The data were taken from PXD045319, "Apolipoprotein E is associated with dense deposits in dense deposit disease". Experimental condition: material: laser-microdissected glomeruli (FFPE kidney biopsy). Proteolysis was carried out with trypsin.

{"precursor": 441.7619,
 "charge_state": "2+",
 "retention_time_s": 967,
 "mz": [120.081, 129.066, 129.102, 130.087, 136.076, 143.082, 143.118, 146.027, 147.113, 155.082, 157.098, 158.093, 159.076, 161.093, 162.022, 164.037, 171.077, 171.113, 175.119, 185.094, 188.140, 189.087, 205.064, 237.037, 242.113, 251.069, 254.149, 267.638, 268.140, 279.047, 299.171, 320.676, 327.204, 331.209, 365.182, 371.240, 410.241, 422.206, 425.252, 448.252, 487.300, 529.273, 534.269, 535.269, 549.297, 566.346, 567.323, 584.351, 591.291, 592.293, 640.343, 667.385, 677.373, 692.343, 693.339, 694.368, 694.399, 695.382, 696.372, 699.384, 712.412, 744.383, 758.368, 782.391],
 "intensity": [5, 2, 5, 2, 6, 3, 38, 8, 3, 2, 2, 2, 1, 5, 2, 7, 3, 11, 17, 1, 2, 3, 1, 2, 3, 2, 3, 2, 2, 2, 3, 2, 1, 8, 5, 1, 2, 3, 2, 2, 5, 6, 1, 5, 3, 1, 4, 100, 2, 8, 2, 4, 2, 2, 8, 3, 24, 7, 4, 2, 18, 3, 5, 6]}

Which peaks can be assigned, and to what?
y1 +R at 175.119, y3 +GV at 331.209, y4 +K[+27.9949] at 487.300, y5 +P at 584.351, y6 +Q at 712.412, b2 +GL at 171.113, b3 +Q at 299.171, y1-17 at 158.093, y5-17 at 567.323, y6-17 at 695.382, a2 at 143.118, int GV-28 at 129.102, int GV at 157.098, int PK[+27.9949] at 254.149, int PK[+27.9949]GV at 410.241

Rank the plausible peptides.
GLQPK[+27.9949]GVR [90%]

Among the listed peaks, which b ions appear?
b2 and b3.

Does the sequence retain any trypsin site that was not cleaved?
Zero missed sites.

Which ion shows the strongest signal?
Ion: y5. m/z: 584.351. Corresponds to the last 5 residues (PKGVR), charge 1+.